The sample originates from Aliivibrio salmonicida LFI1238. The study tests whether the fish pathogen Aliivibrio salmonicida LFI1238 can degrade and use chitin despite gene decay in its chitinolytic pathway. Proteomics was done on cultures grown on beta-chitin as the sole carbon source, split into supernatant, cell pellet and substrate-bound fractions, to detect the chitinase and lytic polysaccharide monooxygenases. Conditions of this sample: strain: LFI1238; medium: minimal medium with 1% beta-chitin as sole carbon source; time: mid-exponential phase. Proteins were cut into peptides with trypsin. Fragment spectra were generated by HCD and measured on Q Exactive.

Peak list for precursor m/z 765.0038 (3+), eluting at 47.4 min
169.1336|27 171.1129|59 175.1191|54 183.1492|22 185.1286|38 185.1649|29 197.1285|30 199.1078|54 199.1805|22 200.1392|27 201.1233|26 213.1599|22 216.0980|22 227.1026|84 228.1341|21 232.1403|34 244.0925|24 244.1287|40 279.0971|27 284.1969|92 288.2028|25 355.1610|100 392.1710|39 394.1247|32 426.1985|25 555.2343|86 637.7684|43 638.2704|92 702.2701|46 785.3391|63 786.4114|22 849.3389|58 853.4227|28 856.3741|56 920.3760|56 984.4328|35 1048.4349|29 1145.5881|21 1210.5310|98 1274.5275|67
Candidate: GLLAGDYDDVPEQAFM[Oxidation]YC[Carbamidomethyl]GR
Estimated probability: 99%
Also possible: n/a
Share of listed intensity explained: 67%
Bond coverage: 11 of 19
Protein's organism: Aliivibrio salmonicida
Precursor neutral mass: 2291.990 Da
Order not fixed by the main ion series: G1-L2, A4-V10, P11-E12
What each peak is: {"175.1191": "y1", "232.1403": "y2", "392.1710": "y3", "555.2343": "y4", "702.2701": "y5", "849.3389": "y6", "920.3760": "y7", "1048.4349": "y8", "1274.5275": "y10", "637.7684": "y10^2", "171.1129": "b2", "284.1969": "b3", "638.2704": "y5-CH4SO", "785.3391": "y6-CH4SO", "856.3741": "y7-CH4SO", "984.4328": "y8-CH4SO", "1210.5310": "y10-CH4SO", "244.0925": "internal-AGD", "355.1610": "internal-PEQ", "394.1247": "internal-DYD", "426.1985": "internal-PEQA"}